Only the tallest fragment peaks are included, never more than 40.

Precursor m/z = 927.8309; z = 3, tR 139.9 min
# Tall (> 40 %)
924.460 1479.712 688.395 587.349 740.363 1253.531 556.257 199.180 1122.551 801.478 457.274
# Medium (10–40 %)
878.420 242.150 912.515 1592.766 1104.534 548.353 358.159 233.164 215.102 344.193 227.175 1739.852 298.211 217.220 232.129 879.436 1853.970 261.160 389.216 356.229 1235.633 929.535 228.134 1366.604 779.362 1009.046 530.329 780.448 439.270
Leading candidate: IIAIHSC[Carbamidomethyl]EPTLEDIFIQLTGGKLNV, 0.99
Formula: C125H205N31O38S
Theoretical neutral mass: 2780.4783 Da
Precursor error: -2.7 ppm
Share of listed intensity explained: 78%
Cleavages seen: 14 of 24
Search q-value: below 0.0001
Protein: ABC transporter, ATP-binding protein (SMU_370, Q8DVU5)
Location: 257-281
Taxon: Streptococcus mutans
Measured neutral mass: 2780.471 Da
Fragment ions: a2 = 199.180; y2-NH3 = 215.102; b2 = 227.175; LN internal = 228.134; y2 = 232.129; IF-CO internal = 233.164; IQ internal = 242.150; IF internal = 261.160; b3 = 298.211; TGGK internal = 344.193; KLN internal = 356.229; LED internal = 358.159; FIQ internal = 389.216; y5 = 530.329; b5 = 548.353; PTLED internal = 556.257; y6 = 587.349; y7 = 688.395; b13(2+) = 740.363; y8 = 801.478; y9-NH3 = 912.515; b8 = 924.460; y9 = 929.535; b10-H2O = 1104.534; b10 = 1122.551; b11 = 1235.633; b13 = 1479.712; b15 = 1739.852

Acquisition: Sample origin: Streptococcus mutans serotype C. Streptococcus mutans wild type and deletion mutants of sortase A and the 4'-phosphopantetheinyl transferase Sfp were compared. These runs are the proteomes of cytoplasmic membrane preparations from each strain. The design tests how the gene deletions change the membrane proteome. Conditions of this sample: material: cytoplasmic membrane; medium: Terleckyj defined medium; genotype: srtA deletion. enzyme=trypsin. The experiment used Q Exactive HF as its mass spectrometer.